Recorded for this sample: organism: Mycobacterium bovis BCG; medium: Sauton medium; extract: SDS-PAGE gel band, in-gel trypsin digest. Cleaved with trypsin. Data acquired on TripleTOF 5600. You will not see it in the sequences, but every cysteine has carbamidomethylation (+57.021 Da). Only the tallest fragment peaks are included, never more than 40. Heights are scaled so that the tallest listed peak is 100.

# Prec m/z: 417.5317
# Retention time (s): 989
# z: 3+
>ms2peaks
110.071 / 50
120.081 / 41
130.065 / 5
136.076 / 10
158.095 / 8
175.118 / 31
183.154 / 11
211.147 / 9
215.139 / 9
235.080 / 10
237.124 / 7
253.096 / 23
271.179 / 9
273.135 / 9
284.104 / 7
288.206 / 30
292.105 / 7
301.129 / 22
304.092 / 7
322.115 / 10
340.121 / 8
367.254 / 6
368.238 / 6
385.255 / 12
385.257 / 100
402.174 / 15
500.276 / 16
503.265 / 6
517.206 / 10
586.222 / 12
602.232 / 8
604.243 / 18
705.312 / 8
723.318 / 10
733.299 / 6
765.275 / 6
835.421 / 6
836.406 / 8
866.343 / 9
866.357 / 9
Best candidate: TYHDSFDPIR
Match confidence: 99%
PTMs: none; Molecular formula: C56H79N15O18; Theoretical neutral mass: 1249.5728 Da; Cleavages seen: 7 of 9; Measured neutral mass: 1249.573 Da
Interpreted peaks: 385.257 y3; 110.071 immonium H; 120.081 immonium F; 175.118 y1; 288.206 y2; 253.096 int(HD); 301.129 int(YH); 604.243 b5; 500.276 y4; 402.174 b3; 586.222 b5-H2O; 517.206 b4; 136.076 immonium Y; 271.179 y2-NH3; 866.343 b7; 211.147 int(PI); 273.135 int(YH-CO); 158.095 y1-NH3; 237.124 a2; 733.299 b6-H2O